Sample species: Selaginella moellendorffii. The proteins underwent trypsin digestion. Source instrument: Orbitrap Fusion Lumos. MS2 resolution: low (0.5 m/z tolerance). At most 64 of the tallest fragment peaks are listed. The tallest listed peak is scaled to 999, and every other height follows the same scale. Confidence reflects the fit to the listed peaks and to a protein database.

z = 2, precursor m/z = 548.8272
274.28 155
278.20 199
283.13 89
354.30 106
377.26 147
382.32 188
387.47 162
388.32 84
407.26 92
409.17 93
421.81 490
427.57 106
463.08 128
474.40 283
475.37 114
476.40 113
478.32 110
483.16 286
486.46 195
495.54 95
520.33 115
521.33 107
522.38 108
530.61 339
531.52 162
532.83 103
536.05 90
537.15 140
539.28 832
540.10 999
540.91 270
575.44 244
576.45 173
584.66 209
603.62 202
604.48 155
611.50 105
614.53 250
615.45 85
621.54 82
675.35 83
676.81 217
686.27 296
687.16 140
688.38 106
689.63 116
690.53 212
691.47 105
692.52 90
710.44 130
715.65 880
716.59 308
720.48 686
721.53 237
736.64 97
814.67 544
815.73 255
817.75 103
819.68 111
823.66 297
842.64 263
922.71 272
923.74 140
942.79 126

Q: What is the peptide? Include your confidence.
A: {"GPQVTQVLVR": "confident"}

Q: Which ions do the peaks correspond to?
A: 540.10 -> precursor-H2O(2+) | 715.65 -> y6 | 814.67 -> y7 | 716.59 -> y6+i | 823.66 -> b8 | 922.71 -> b9 | 815.73 -> y7+i | 614.53 -> y5 | 486.46 -> y4 | 382.32 -> b4 | 387.47 -> y3 | 274.28 -> y2 | 923.74 -> b9+i | 710.44 -> b7 | 942.79 -> y8 | 611.50 -> b6 | 283.13 -> b3 | 615.45 -> y5+i

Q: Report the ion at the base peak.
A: Peak at m/z 540.10, assigned precursor-H2O(2+): the whole peptide after loss of water.

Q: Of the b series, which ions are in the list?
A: b3, b4, b6, b7, b8 and b9.